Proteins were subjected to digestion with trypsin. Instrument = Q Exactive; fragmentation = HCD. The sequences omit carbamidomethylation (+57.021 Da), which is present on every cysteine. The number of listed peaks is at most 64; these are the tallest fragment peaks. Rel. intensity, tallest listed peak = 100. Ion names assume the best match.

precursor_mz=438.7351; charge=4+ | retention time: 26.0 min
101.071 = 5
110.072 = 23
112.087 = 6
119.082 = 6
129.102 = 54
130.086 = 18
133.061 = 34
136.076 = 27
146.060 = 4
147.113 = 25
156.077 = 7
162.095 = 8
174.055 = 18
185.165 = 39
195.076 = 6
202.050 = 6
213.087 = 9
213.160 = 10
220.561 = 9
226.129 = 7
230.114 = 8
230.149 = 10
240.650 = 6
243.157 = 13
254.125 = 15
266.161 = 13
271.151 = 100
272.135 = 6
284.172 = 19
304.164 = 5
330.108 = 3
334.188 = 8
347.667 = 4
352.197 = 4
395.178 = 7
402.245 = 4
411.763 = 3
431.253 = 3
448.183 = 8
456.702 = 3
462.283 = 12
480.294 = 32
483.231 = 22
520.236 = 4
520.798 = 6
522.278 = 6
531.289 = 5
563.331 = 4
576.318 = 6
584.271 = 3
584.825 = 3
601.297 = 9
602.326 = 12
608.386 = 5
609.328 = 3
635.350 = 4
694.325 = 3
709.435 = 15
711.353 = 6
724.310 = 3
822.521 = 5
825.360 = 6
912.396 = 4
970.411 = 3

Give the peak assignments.
y1 +K	147.113
y2 +H	284.172
y4 +PV	480.294
y4++	240.650
y5 +K	608.386
y6 +T	709.435
y7 +I	822.521
y7++	411.763
y8++ +W(+31.99)	520.798
y9++ +Q	584.825
y10++ +T	635.350
b2 +RN	271.151
b4 +PD	483.231
y1-H2O	129.102
y1-NH3	130.086
y2-H2O	266.161
y4-H2O	462.283
y9-NH3++	576.318
b2-NH3	254.125
b6-H2O	694.325
b6-H2O++	347.667
b7-H2O	912.396
b7-H2O++	456.702
a2	243.157
int PD	213.087
int TQ	230.114
int TK	230.149
int PVH	334.188
int TQW(+31.99)	448.183
imm(Q)	101.071
imm(H)	110.072
imm(R-NH3)	112.087

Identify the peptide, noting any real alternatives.
RNPDTQW(+31.99)ITKPVHK, 0.90

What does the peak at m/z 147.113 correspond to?
m/z 147.113: y1, the last residue (K), charge 1+.